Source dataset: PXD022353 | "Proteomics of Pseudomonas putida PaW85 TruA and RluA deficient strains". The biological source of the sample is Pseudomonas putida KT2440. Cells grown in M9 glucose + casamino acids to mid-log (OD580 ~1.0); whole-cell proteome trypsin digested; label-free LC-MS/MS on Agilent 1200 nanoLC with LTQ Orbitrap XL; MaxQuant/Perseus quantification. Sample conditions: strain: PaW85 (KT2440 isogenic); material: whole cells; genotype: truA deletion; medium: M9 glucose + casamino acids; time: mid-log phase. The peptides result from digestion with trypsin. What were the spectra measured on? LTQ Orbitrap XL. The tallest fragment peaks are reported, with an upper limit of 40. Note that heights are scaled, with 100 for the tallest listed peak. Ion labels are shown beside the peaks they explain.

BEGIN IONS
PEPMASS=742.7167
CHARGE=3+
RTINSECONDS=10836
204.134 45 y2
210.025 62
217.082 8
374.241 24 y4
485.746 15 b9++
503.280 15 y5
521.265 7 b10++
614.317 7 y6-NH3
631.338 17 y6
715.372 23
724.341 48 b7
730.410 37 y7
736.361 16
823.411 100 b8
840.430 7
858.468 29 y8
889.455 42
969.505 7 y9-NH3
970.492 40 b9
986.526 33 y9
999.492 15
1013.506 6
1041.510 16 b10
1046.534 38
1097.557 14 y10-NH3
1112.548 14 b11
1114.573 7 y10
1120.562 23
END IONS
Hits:
- EGHGVMLVFAAQQQVQEGLGK	high
Mods: none
Monoisotopic mass: 2225.1263 Da
Precursor mass error: +0.9 ppm
Backbone bonds with an ion: 12 of 20
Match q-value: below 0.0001
Source protein: Uncharacterized protein (PP_2223, Q88KR7)
Residues: 132-152